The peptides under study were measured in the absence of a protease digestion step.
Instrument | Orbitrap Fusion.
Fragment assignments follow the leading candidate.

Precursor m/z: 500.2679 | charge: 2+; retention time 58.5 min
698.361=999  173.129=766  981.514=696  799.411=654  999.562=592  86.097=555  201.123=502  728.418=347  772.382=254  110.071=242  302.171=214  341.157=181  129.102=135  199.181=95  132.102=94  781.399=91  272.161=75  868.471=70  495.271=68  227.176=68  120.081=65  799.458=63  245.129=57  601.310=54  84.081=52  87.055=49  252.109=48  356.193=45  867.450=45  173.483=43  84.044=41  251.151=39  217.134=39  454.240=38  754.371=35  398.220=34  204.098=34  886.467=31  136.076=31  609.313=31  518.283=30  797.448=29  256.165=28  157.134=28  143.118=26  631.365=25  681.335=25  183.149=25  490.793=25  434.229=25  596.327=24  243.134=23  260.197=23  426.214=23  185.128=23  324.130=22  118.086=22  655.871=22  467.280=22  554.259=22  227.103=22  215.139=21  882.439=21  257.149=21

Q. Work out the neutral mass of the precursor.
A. 998.521 Da, the result of (m/z minus 1.00728) times 2.

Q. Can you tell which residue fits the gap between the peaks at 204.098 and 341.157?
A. The gap is 137.059, which matches histidine (H), residue mass 137.059.

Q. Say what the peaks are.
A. imm(L/I) = 86.097; imm(N) = 87.055; imm(H) = 110.071; imm(F) = 120.081; a2 = 173.129; b2 = 201.123; y2 = 204.098; LT internal = 215.139; PF-CO internal = 217.134; PF internal = 245.129; IH internal = 251.151; HN internal = 252.109; b3 = 302.171; y3-NH3 = 324.130; y3 = 341.157; FIH internal = 398.220; y4 = 454.240; PFIH internal = 495.271; y5 = 601.310; PFIHN internal = 609.313; y6-NH3 = 681.335; y6 = 698.361; y7-H2O = 781.399; y7 = 799.411

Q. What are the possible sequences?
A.
- SLTPFIHNA: confident, 99%

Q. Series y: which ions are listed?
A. y2, y3, y4, y5, y6 and y7.

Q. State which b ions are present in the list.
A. b2 and b3.

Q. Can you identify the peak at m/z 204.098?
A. m/z 204.098 is y2: the last 2 residues (NA), charge 1+.

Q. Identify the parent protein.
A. DNA ligase 4 (LIG4, P49917), residues 310 to 318.